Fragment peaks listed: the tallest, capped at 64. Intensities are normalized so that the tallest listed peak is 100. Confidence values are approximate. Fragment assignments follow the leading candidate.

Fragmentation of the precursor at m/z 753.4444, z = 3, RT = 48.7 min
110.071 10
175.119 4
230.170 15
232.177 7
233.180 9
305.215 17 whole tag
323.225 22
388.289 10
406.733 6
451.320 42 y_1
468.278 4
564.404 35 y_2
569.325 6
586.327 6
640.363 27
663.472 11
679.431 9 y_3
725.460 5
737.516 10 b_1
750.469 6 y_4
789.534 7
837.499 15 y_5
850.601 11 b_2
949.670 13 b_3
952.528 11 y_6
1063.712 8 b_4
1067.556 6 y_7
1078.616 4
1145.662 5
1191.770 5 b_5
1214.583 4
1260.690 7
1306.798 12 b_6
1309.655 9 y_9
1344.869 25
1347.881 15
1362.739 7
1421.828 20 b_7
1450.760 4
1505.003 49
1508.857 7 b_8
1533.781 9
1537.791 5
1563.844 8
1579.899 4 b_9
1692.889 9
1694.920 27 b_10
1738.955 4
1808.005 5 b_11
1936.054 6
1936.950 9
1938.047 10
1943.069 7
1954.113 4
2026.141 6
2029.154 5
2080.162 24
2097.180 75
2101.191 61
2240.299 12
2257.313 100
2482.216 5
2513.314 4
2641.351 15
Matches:
1. [TMTpro]-K[TMTpro]LVNQDDSADLK[TMTpro], probability 99%
Formula: C80[13C]21H171N19[15N]6O31
Error: +0.6 ppm
Bonds covered: 11 of 11
From protein: Microtubule crosslinking factor 1 (Mtcl1, A0A8I6AVZ7)
Residues: 487-498
Taxon: Rattus norvegicus
Order taken from the database: none

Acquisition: The sample is from Rattus norvegicus. Sample conditions: material: hippocampus; time: aged (70 weeks old at start); tmt mix: ethanol gavage and water gavage rats; fraction: 6. The proteins had been digested by trypsin. MS/MS acquired on Q Exactive HF.